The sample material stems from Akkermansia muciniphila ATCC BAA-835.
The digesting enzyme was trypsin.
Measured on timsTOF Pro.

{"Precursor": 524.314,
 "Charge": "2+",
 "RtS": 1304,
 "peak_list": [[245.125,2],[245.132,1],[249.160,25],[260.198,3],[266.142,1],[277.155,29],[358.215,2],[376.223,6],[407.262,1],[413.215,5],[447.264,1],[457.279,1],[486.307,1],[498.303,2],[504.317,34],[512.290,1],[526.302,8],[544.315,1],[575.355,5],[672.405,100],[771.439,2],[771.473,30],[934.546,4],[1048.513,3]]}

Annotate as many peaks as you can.
y2 260.198
y3 407.262
y4 504.317
y5 575.355
y6 672.405
y7 771.473
y8 934.546
b2 277.155
b3 376.223
b5 544.315
y4-H2O 486.307
b3-H2O 358.215
b5-H2O 526.302
a2 249.160
internal PAPF 413.215

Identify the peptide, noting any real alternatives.
1) LYVPAPFLK	99%

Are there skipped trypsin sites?
None present.